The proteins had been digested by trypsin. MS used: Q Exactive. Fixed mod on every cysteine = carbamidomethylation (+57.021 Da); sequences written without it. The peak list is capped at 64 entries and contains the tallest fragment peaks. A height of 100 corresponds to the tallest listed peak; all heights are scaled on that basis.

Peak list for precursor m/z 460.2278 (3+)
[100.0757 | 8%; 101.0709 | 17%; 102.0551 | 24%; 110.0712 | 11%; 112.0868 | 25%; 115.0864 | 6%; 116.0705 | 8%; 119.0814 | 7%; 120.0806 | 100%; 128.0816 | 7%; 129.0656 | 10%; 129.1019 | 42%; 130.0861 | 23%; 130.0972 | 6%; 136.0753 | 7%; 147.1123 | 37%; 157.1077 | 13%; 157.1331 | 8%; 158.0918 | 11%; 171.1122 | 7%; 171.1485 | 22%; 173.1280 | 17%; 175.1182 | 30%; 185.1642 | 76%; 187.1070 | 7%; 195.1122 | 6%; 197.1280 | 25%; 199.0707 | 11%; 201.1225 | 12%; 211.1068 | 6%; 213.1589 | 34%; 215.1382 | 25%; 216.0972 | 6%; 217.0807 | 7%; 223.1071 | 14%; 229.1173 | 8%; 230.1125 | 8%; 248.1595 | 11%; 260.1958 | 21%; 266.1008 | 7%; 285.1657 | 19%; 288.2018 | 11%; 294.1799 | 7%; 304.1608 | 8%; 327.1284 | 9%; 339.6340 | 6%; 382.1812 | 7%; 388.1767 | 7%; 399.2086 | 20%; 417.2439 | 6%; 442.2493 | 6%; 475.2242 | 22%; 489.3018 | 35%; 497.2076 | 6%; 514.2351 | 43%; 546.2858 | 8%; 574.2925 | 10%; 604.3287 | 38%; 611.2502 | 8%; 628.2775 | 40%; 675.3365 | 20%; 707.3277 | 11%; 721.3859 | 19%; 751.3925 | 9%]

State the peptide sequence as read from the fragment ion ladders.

A precursor at m/z 460.2278 with charge 3+ means a neutral mass of 1377.662 Da.

y series from the C-terminal end, starting value H2O + H+ (19.018):
y1 147.1123: +128.0945 = K
y2 260.1958: +113.0835 = L/I
y4 489.3018: +229.1060 = maybe Q + T; order not shown
y5 604.3287: +115.0269 = D
y6 751.3925: +147.0638 = F
From the last y ion to the whole peptide (MH+): 627.28 = a gap (residues unknown)

Beginning at a proton (1.007), read the b ions from the N-terminus:
b2 285.1657: +284.1584 = maybe Q + R; order not shown
b3 399.2086: +114.0429 = N
b4 514.2351: +115.0265 = D
b5 628.2775: +114.0424 = N

What the steps support is (284.1584 Da)NDNFD(229.1060 Da)LK; they leave the rest open. L = Leu or Ile.

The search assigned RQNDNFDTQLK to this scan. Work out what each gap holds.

Gap 284.1584 -> RQ (284.160)
Gap 229.1060 -> TQ (229.106)
Its calculated mass is 1377.664 Da, and the precursor gives 1377.662.

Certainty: confident
Interpreted peaks:
ion	m/z
Q immonium	101.0709
R-NH3 immonium	112.0868
F immonium	120.0806
y1-H2O	129.1019
y1-NH3	130.0861
y1	147.1123
y2	260.1958
b2	285.1657
b3-NH3	382.1812
b6^2+	388.1767
b3	399.2086
y4	489.3018
b4-NH3	497.2076
b4	514.2351
y5	604.3287
b5-NH3	611.2502
b5	628.2775
y6	751.3925